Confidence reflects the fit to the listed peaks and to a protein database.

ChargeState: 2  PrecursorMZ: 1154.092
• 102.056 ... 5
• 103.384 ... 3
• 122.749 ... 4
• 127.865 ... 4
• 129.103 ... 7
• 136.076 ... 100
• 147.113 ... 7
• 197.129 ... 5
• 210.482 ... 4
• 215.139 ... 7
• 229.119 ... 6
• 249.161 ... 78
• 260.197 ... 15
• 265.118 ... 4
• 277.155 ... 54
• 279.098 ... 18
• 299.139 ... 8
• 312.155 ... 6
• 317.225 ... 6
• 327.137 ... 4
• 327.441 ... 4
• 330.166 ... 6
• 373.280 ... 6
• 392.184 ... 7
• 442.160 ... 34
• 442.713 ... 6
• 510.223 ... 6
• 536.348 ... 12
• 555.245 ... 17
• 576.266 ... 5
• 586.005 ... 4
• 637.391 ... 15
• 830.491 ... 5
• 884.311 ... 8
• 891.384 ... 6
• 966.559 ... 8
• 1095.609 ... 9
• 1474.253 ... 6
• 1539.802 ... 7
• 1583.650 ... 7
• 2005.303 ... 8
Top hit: LYYDLTTDNIESELTYLLK, 99%
Formula: C106H163N21O36; Monoisotopic mass: 2306.1570 Da; Matched intensity: 83%; Bonds covered: 9 of 18; Precursor neutral mass: 2306.169 Da; Order not fixed by the main ion series: L1-Y2, Y3-D4, L5-I10, S12-L14
Identified fragments:
imm E	102.056
y1-H2O	129.103
imm Y	136.076
y1	147.113
int. LT-H2O	197.129
int. LT	215.139
int. DL	229.119
a2	249.161
y2	260.197
int. TY	265.118
b2	277.155
int. YD	279.098
int. YY-CO	299.139
int. DLT-H2O	312.155
int. YY	327.137
int. DLT	330.166
y3	373.280
int. YDL	392.184
int. YYD	442.160
y4	536.348
b4	555.245
y5	637.391
y8	966.559
y9	1095.609

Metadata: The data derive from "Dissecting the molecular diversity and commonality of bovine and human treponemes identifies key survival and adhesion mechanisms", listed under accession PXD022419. Sample details: organism: Treponema sp. T19; material: cell pellet. The peptides result from digestion with trypsin. These spectra were measured on Q Exactive.